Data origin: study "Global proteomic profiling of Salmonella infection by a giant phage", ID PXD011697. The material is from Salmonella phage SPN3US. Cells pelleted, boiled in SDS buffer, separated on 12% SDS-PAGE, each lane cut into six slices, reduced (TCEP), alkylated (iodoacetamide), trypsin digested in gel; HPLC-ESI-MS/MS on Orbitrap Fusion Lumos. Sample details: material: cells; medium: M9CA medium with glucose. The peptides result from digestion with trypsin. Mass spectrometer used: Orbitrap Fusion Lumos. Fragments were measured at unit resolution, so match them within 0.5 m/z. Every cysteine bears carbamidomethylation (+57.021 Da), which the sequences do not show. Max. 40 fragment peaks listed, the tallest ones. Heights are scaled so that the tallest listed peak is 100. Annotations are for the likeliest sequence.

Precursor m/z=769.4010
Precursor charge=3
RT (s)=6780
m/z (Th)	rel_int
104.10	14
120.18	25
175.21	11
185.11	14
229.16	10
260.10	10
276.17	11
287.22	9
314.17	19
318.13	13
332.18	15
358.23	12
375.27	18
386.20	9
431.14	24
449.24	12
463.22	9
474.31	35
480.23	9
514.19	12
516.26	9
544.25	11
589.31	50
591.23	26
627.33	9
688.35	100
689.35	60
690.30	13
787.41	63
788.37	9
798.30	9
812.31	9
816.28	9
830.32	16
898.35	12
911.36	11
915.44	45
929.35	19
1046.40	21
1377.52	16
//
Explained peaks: 175.21 y1 +R, 276.17 y2 +T, 375.27 y3 +V, 474.31 y4 +V, 589.31 y5 +D, 688.35 y6 +V, 787.41 y7 +V, 915.44 y8 +Q, 1046.40 y9 +M, 1377.52 y12 +PSF, 229.16 b2 +ID, 431.14 b4 +MA, 544.25 b5 +L, 830.32 b8 +TQG, 929.35 b9 +V, 514.19 b10^2+ +P, 358.23 y3-NH3, 898.35 y8-NH3, 627.33 b6-H2O, 812.31 b8-H2O, 911.36 b9-H2O, 332.18 a3, 516.26 a5, 104.10 immonium M, 120.18 immonium F, 788.37 y7 isotope
Call: IDMALTQGVPSFMQVVDVVTR [confident, 99%]
Chemical formula: C101H168N26O31S2
Intensity explained: 73%
Cleavages seen: 15 of 20
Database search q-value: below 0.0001
Order not shown by the fragments: I1-D2, M3-A4, T6-G8, S11-F12